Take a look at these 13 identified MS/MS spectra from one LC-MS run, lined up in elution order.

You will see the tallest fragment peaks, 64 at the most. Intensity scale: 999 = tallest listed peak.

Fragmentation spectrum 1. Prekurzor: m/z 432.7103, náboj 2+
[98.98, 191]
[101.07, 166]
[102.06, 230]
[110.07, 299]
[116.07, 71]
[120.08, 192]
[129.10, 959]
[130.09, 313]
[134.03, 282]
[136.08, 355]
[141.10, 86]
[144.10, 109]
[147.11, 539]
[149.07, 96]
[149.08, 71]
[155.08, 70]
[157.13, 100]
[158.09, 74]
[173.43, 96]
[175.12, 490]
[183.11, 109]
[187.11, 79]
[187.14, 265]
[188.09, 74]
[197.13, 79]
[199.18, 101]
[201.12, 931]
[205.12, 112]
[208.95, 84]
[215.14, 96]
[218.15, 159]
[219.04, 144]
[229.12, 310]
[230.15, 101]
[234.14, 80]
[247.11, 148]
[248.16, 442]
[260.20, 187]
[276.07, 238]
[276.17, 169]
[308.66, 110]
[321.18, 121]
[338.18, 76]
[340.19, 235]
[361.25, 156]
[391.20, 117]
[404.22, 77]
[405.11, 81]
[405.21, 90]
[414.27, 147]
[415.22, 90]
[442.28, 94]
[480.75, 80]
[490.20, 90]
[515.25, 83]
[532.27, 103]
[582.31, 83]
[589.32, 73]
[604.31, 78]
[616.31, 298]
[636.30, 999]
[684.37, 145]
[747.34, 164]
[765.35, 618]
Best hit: VEGGC[+58.0055]ITK
Match probability: 90%
Alternatives: nothing close
Protein's organism: Mus musculus
Labelled peaks:
imm(E) 102.06
y(1)-H2O 129.10
y(1)-NH3 130.09
y(1) 147.11
a(2) 201.12
b(2) 229.12
y(2)-H2O 230.15
y(2) 248.16
int(GGC[+58.0055]) 276.07
y(3) 361.25
int(EGGC[+58.0055]) 405.11
y(6) 636.30
y(7)-H2O 747.34
y(7) 765.35

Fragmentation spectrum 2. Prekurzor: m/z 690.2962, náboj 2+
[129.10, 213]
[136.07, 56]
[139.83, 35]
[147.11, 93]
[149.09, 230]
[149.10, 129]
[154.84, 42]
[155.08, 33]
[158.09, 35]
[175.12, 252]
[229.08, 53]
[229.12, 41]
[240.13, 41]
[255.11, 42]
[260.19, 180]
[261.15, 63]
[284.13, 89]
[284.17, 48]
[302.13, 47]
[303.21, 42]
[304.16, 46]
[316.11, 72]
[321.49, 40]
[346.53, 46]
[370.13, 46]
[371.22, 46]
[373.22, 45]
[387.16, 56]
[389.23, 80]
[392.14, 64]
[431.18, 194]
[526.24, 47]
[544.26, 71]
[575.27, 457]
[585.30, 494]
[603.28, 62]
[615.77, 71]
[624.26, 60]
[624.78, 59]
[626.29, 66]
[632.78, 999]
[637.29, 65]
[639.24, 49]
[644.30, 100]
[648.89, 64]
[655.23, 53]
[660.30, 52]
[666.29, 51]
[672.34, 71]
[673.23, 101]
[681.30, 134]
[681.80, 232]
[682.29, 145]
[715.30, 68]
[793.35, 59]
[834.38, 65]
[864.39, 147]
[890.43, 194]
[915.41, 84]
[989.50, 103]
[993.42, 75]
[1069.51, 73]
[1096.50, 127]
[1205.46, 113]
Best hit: DDREAQSIC[+58.0055]ER
Match probability: 90%
Alternatives: nothing close
Labelled peaks:
y(1)-NH3 158.09
y(1) 175.12
y(2) 304.16
b(3)-NH3 370.13
b(3) 387.16
y(9)++ 575.27
y(10)-NH3++ 624.26
y(10)++ 632.78
b(6) 715.30
y(6) 793.35
y(7) 864.39
b(8) 915.41
y(8) 993.42
b(10) 1205.46

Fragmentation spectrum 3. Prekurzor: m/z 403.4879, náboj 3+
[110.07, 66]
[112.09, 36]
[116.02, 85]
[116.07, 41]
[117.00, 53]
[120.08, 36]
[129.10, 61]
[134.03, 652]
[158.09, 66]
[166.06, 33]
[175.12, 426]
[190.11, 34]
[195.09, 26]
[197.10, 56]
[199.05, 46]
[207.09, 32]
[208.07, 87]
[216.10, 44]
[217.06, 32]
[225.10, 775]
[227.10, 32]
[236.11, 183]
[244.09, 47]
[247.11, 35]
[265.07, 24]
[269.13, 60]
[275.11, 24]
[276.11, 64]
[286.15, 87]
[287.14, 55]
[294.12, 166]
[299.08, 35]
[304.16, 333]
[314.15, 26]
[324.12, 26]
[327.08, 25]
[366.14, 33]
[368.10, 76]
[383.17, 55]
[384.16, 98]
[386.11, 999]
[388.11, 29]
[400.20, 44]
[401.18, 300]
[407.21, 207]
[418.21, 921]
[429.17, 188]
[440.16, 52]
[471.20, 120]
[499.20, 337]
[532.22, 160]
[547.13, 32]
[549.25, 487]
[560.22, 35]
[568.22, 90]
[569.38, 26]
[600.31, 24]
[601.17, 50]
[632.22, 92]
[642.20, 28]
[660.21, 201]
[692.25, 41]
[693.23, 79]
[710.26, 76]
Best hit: SHC[+58.0055]IC[+58.0055]MNER
Match probability: 90%
Alternatives: nothing close
Protein's organism: Mus musculus
Labelled peaks:
imm(H) 110.07
imm(R-NH3) 112.09
y(1)-NH3 158.09
y(1) 175.12
a(2) 197.10
b(2)-H2O 207.09
int(NE-CO) 216.10
b(2) 225.10
int(NE) 244.09
int(C[+58.0055]I-CO) 247.11
int(C[+58.0055]I) 275.11
y(2)-H2O 286.15
y(2)-NH3 287.14
int(HC[+58.0055]) 299.08
y(2) 304.16
b(3)-H2O 368.10
b(3) 386.11
y(3)-H2O 400.20
y(3)-NH3 401.18
y(3) 418.21
a(4) 471.20
b(4) 499.20
y(4)-NH3 532.22
y(4) 549.25
a(5) 632.22
b(5)-H2O 642.20
b(5) 660.21
y(5)-H2O 692.25
y(5)-NH3 693.23
y(5) 710.26

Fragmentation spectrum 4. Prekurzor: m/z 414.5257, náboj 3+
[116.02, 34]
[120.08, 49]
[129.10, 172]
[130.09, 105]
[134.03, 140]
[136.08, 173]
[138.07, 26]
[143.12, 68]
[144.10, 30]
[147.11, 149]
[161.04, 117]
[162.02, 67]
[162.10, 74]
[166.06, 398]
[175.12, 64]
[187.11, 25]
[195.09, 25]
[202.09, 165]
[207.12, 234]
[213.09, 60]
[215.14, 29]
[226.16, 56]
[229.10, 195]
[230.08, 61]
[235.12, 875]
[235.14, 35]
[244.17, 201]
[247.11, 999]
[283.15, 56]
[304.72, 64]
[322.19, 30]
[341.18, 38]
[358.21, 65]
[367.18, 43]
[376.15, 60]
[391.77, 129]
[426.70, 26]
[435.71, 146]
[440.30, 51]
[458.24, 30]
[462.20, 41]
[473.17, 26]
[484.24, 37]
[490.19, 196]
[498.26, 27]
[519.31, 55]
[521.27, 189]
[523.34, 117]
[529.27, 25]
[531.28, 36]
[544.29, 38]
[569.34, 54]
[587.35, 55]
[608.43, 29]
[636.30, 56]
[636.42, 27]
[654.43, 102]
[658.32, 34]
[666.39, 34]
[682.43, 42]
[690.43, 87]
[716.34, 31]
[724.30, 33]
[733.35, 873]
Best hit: C[+58.0055]IPHPDYNPK
Match probability: 90%
Alternatives: nothing close
Protein's organism: Mus musculus
Labelled peaks:
y(1)-H2O 129.10
y(1)-NH3 130.09
a(1) 134.03
imm(Y) 136.08
y(1) 147.11
int(PH-CO) 207.12
int(PD) 213.09
y(2)-H2O 226.16
int(PH) 235.12
y(2) 244.17
a(2) 247.11
y(3)-NH3 341.18
y(3) 358.21
y(6)++ 367.18
int(PDY) 376.15
y(7)-H2O++ 426.70
y(7)++ 435.71
int(PDYN) 490.19
y(4) 521.27
y(5) 636.30
int(PHPDYN) 724.30
y(6) 733.35

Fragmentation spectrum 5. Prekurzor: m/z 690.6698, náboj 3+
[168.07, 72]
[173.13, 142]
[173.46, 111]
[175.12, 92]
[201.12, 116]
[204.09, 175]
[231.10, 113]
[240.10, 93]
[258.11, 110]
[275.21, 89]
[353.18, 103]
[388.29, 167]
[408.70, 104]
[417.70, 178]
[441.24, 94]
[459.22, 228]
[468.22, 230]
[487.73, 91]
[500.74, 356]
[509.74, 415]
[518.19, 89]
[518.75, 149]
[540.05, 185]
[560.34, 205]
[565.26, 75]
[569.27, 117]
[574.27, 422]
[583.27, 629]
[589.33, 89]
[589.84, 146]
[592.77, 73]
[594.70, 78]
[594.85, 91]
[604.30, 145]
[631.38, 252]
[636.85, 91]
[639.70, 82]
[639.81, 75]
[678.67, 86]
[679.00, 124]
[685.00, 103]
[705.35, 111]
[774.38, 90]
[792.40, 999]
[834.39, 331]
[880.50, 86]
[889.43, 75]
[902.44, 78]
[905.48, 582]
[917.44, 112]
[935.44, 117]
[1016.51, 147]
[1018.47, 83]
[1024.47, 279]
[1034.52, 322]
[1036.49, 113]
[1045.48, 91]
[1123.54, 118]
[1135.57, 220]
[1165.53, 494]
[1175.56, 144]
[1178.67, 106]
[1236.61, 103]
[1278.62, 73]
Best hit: FRHYTETTEIC[+58.0055]AGDLKK
Match probability: 90%
Alternatives: nothing close
Protein's organism: Mus musculus
Labelled peaks:
int(TE) 231.10
y(2) 275.21
b(5)++ 353.18
y(3) 388.29
b(6)-H2O++ 408.70
b(6)++ 417.70
b(3) 441.24
b(7)-H2O++ 459.22
b(7)++ 468.22
b(8)-H2O++ 509.74
b(8)++ 518.75
y(5) 560.34
b(9)-H2O++ 574.27
b(9)++ 583.27
b(4) 604.30
y(6) 631.38
b(10)++ 639.81
p-NH3+++ 685.00
b(5) 705.35
y(7)-H2O 774.38
y(7) 792.40
b(6) 834.39
y(8) 905.48
b(7)-H2O 917.44
b(7) 935.44
y(9)-H2O 1016.51
b(8)-H2O 1018.47
y(9) 1034.52
b(8) 1036.49
y(10) 1135.57
b(9) 1165.53
y(11) 1236.61
b(10) 1278.62

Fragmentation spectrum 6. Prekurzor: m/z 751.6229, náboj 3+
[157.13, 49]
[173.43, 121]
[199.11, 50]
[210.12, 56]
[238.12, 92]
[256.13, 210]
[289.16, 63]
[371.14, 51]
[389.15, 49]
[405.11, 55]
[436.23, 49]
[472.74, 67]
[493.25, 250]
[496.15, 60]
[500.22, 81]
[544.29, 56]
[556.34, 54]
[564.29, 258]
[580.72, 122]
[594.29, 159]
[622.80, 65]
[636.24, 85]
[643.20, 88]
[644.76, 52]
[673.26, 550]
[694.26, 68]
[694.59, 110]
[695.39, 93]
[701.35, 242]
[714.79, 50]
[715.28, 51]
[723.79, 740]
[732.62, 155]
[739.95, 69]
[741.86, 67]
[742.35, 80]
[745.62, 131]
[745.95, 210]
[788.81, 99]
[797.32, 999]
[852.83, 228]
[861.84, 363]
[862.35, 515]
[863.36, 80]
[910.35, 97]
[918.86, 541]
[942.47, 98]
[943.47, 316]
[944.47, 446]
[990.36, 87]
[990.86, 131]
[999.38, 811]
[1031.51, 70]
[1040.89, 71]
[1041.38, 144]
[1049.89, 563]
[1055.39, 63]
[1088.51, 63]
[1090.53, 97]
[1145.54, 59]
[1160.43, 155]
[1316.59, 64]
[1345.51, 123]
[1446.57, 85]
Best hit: GPTC[+58.0055]NEFTGQC[+58.0055]HC[+58.0055]HAGFGGR
Match probability: 90%
Alternatives: nothing close
Protein's organism: Mus musculus
Labelled peaks:
int(PT) 199.11
b(3)-H2O 238.12
b(3) 256.13
y(3) 289.16
int(C[+58.0055]NE) 405.11
y(4) 436.23
y(5) 493.25
y(9)++ 500.22
y(6) 564.29
y(10)++ 580.72
y(11)-NH3++ 636.24
b(6)-NH3 643.20
y(12)++ 673.26
y(7) 701.35
y(13)-H2O++ 714.79
y(13)-H2O++ isotope 715.28
y(13)++ 723.79
y(19)+++ 732.62
p-H2O+++ 745.62
p-NH3+++ 745.95
y(14)-NH3++ 788.81
y(14)++ 797.32
y(15)-H2O++ 852.83
y(15)++ 861.84
y(15)++ isotope 862.35
y(16)-NH3++ 910.35
y(16)++ 918.86
y(17)-H2O++ 990.36
y(17)-NH3++ 990.86
y(17)++ 999.38
y(18)-H2O++ 1040.89
y(18)-NH3++ 1041.38
y(18)++ 1049.89
y(10) 1160.43
y(12) 1345.51
y(13) 1446.57

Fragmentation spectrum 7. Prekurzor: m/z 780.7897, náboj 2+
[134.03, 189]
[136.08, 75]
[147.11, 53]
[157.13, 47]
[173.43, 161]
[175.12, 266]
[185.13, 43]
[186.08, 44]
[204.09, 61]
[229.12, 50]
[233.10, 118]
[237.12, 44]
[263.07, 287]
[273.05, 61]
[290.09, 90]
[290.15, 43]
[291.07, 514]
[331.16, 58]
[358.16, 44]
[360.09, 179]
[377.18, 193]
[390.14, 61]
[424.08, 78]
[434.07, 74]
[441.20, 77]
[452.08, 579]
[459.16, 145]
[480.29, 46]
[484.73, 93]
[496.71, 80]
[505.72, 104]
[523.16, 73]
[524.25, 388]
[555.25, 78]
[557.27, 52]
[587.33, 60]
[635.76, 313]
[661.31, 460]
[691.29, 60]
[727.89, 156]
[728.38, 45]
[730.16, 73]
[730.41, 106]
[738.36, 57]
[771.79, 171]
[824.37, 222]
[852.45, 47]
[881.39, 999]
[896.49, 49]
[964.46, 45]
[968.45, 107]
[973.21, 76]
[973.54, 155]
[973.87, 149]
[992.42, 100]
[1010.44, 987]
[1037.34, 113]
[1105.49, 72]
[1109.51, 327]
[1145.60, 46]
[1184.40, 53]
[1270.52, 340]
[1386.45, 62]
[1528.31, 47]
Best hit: C[+58.0055]EC[+58.0055]VEGYHFSDR
Match probability: 90%
Alternatives: nothing close
Protein's organism: Mus musculus
Labelled peaks:
a(1) 134.03
imm(Y) 136.08
y(1) 175.12
int(VE) 229.12
a(2) 263.07
b(2)-H2O 273.05
y(2) 290.15
b(2) 291.07
int(GYH) 358.16
y(3) 377.18
int(EC[+58.0055]V) 390.14
a(3) 424.08
b(3)-H2O 434.07
y(7)++ 441.20
b(3) 452.08
y(8)-H2O++ 496.71
y(8)++ 505.72
y(4) 524.25
y(9)++ 555.25
y(10)++ 635.76
y(5) 661.31
y(11)-H2O++ 691.29
p-H2O++ 771.79
y(6) 824.37
y(7) 881.39
y(8)-H2O 992.42
y(8) 1010.44
b(8) 1037.34
y(9) 1109.51
b(9) 1184.40
y(10) 1270.52
b(11) 1386.45

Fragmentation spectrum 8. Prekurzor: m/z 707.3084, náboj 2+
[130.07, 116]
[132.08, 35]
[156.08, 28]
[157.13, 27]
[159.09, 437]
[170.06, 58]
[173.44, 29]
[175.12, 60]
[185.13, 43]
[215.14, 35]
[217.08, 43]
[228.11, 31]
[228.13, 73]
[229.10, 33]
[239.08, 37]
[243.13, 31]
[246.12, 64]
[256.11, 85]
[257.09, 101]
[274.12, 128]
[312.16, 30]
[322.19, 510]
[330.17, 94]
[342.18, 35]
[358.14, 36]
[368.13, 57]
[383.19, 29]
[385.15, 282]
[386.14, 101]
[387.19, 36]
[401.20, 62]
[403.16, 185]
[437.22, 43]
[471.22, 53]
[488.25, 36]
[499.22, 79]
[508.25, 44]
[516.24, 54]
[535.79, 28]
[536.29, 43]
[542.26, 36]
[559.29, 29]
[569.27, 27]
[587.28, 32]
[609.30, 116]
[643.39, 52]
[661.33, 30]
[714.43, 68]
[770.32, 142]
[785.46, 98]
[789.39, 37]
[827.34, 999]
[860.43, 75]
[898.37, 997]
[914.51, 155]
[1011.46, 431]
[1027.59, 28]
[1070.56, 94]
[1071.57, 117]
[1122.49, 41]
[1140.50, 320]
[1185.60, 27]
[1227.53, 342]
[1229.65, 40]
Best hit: WSELAGC[+58.0055]TADFR
Match probability: 90%
Alternatives: nothing close
Protein's organism: Mus musculus
Labelled peaks:
int(LA-CO) 157.13
imm(W) 159.09
y(1) 175.12
int(LA) 185.13
int(EL-CO) 215.14
int(SE) 217.08
int(EL) 243.13
a(2) 246.12
b(2)-H2O 256.11
b(2) 274.12
int(SEL-H2O) 312.16
y(2) 322.19
int(SEL) 330.17
b(3)-H2O 385.15
int(SELA) 401.20
b(3) 403.16
y(3) 437.22
a(4) 488.25
y(4) 508.25
b(4) 516.24
a(5) 559.29
b(5)-H2O 569.27
b(5) 587.28
y(5) 609.30
y(6) 770.32
y(7) 827.34
y(8) 898.37
y(9) 1011.46
y(10)-H2O 1122.49
y(10) 1140.50
y(11) 1227.53

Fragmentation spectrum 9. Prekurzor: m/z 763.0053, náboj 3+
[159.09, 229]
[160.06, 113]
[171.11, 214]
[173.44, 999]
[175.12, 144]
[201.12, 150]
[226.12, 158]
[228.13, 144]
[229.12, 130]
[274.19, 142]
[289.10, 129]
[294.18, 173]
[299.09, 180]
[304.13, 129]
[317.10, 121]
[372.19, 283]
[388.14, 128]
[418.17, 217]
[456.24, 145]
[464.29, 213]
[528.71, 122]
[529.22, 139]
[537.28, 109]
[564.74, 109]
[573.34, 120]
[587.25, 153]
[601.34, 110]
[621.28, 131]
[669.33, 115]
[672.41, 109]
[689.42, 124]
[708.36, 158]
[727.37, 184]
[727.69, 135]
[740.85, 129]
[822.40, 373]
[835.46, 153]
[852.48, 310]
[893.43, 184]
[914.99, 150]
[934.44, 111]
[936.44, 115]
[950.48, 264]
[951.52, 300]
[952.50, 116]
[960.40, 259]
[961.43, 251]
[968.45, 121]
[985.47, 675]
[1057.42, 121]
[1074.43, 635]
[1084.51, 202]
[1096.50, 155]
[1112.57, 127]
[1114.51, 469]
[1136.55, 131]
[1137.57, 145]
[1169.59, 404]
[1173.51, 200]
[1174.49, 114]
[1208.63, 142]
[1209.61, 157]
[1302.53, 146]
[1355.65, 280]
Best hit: GTLQHC[+58.0055]DFNVEYNEDGLFK
Match probability: 90%
Alternatives: nothing close
Protein's organism: Mus musculus
Labelled peaks:
y(2) 294.18
y(4) 464.29
b(9)-H2O++ 528.71
b(9)-NH3++ 529.22
b(5) 537.28
b(10)++ 587.25
y(6) 708.36
y(7) 822.40
b(8) 960.40
y(8)-NH3 968.45
y(8) 985.47
b(9)-NH3 1057.42
b(9) 1074.43
y(9)-H2O 1096.50
y(9) 1114.51
b(10) 1173.51
b(11) 1302.53

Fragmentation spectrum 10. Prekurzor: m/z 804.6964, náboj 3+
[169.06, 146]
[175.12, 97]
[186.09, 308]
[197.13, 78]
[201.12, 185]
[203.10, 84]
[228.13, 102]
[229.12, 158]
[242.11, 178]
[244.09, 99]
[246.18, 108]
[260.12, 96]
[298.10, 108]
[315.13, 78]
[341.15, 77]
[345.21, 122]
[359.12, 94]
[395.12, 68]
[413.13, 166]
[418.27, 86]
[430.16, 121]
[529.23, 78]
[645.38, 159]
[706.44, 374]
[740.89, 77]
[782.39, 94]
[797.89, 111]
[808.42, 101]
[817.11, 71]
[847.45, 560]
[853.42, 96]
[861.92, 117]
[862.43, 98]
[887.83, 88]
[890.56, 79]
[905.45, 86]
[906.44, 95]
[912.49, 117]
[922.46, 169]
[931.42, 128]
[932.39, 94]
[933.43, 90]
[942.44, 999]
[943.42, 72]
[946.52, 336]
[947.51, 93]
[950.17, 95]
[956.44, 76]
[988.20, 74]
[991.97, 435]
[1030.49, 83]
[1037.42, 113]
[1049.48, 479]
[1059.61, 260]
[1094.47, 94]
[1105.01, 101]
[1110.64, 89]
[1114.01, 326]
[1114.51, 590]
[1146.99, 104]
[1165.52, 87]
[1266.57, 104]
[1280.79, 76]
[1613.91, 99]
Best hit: ANEDVC[+58.0055]QDC[+58.0055]MKLVSDVQTAVK
Match probability: 90%
Alternatives: nothing close
Protein's organism: Mus musculus
Labelled peaks:
b(2)-NH3 169.06
b(2) 186.09
y(4)-NH3++ 201.12
int(VQ) 228.13
int(NE) 244.09
y(2) 246.18
b(3)-NH3 298.10
b(3) 315.13
int(NED) 359.12
b(4)-NH3 413.13
y(4) 418.27
b(4) 430.16
b(5) 529.23
y(14)++ 797.89
y(8) 847.45
y(15)-NH3++ 853.42
y(15)++ 861.92
y(15)++ isotope 862.43
y(16)-H2O++ 933.43
y(16)++ 942.44
y(9) 946.52
y(9) isotope 947.51
y(17)++ 991.97
y(18)++ 1049.48
y(10) 1059.61
y(19)-H2O++ 1105.01
y(19)++ 1114.01
y(19)++ isotope 1114.51

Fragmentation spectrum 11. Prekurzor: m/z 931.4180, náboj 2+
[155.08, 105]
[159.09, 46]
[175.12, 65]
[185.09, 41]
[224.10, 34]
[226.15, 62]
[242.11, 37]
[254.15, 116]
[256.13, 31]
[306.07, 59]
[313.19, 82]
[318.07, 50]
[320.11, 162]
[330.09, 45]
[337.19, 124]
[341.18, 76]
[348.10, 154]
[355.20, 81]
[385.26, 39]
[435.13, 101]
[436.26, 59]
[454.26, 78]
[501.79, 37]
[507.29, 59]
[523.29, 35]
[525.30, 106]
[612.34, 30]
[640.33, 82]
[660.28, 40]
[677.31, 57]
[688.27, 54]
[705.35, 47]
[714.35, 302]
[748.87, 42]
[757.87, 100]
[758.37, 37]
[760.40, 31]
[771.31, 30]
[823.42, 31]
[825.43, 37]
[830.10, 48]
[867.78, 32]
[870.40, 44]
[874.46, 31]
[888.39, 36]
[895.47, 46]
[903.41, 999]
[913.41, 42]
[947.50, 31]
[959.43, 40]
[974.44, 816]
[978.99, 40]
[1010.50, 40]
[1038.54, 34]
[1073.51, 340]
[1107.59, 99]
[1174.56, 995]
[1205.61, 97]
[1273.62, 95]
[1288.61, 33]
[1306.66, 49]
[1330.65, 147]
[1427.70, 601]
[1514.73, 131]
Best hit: C[+58.0055]WSPGVTVAPEMC[+58.0055]PIR
Match probability: 90%
Alternatives: nothing close
Protein's organism: Mus musculus
Labelled peaks:
int(PG) 155.08
imm(W) 159.09
y(1) 175.12
int(SP) 185.09
int(SPG-H2O) 224.10
int(SPG) 242.11
int(PGV) 254.15
a(2) 320.11
b(2)-H2O 330.09
int(SPGV) 341.18
b(2) 348.10
int(PGVT) 355.20
y(3) 385.26
b(3) 435.13
int(PGVTV) 454.26
int(PGVTVA) 525.30
y(5)-NH3 660.28
y(5) 677.31
b(6) 688.27
y(13)-H2O++ 705.35
y(13)++ 714.35
y(14)-H2O++ 748.87
y(14)++ 757.87
y(14)++ isotope 758.37
b(7)-H2O 771.31
b(8) 888.39
y(7) 903.41
b(9) 959.43
y(8) 974.44
y(9) 1073.51
y(10) 1174.56
y(11) 1273.62
y(12) 1330.65
y(13) 1427.70
y(14) 1514.73

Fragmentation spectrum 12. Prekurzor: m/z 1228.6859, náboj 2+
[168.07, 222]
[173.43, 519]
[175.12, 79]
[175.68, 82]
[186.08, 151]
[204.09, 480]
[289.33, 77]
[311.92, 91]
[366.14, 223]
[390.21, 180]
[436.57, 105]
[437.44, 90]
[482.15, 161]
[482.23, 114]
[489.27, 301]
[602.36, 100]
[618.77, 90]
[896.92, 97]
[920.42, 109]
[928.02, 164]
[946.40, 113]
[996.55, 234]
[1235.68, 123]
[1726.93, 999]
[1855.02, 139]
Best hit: FLEVIKPFC[+58.0055]VILPEIQKPER
Match probability: 90%
Alternatives: nothing close
Protein's organism: Mus musculus
Labelled peaks:
y(1) 175.12
b(3) 390.21
b(4) 489.27
b(5) 602.36
y(15)++ 928.02
y(8) 996.55
y(14) 1726.93
y(15) 1855.02

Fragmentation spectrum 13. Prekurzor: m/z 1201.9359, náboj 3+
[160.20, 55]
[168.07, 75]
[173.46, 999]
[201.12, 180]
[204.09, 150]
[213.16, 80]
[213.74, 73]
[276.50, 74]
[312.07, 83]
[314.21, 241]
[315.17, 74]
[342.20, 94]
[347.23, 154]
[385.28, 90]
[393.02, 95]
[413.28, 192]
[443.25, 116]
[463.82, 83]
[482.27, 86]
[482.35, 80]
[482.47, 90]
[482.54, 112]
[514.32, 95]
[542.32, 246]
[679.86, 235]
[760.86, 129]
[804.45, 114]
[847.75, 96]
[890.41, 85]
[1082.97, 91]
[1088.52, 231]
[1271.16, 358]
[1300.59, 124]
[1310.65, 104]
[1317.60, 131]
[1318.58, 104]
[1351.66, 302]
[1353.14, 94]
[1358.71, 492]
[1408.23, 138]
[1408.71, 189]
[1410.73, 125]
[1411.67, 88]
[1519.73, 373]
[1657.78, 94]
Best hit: SLLVEPEGLENEVTFNSLLC[+58.0055]PTGAEVSEQISLK
Match probability: 90%
Alternatives: nothing close
Protein's organism: Mus musculus
Labelled peaks:
b(2) 201.12
b(3) 314.21
int(NSL) 315.17
int(LVE) 342.20
y(3) 347.23
a(4) 385.28
b(4) 413.28
y(8)-H2O++ 443.25
a(5) 514.32
b(5) 542.32
y(13)++ 679.86
y(7) 804.45
b(12) 1310.65
y(13) 1358.71
y(14) 1519.73

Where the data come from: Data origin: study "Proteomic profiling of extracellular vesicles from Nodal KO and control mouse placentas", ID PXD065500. Sample origin: Mus musculus. Recorded for this sample: material: placental extracellular vesicles; time: embryonic day 10.5; extract: size exclusion chromatography EVs, gel band. Cleavage enzyme: trypsin. Source instrument: Orbitrap Fusion.